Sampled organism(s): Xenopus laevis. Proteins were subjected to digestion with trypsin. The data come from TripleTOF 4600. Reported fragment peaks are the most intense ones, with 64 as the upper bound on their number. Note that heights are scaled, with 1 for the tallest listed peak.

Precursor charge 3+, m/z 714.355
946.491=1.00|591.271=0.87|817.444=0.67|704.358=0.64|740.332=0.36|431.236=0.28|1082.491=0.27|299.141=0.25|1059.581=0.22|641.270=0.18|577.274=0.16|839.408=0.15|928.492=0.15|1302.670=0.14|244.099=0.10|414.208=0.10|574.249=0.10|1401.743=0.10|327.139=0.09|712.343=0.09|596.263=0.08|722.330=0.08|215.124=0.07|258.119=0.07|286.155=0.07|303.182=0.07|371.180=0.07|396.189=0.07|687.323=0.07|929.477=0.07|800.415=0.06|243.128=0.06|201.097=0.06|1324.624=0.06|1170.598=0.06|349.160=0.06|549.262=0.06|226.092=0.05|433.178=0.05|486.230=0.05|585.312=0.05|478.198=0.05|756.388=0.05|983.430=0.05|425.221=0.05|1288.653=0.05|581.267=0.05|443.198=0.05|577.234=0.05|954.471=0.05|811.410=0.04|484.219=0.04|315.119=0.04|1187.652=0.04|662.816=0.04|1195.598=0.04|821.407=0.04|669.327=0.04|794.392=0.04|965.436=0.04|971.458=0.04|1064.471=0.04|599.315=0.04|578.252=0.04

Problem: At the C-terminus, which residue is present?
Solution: Arginine [R].

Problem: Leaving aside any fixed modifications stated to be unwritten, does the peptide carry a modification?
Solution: Yes, list carbamidomethylation on C15.

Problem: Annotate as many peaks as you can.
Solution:
mz,ion
286.155,y2-NH3
299.141,a2
303.182,y2
327.139,b2
414.208,y3-NH3
431.236,y3
486.230,int. DQIE
574.249,y4-NH3
585.312,y9-H2O^2+
591.271,y4
641.270,b6
687.323,y5-NH3
704.358,y5
712.343,a7
722.330,b7-H2O
740.332,b7
800.415,y6-NH3
811.410,a8
817.444,y6
821.407,b8-H2O
839.408,b8
928.492,y7-H2O
929.477,y7-NH3
946.491,y7
1059.581,y8
1064.471,b10-H2O
1082.491,b10
1170.598,y9-NH3
1187.652,y9
1195.598,b11
1302.670,y10
1324.624,b12
1401.743,y11

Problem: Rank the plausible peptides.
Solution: YYGGAEVVDQIELLC(+57.02)QQR
Posterior probability: 0.99

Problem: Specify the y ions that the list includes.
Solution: y2, y3, y4, y5, y6, y7, y8, y9, y10 and y11.

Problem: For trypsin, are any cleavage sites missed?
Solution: None were missed.

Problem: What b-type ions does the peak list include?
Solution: b2, b6, b7, b8, b10, b11 and b12.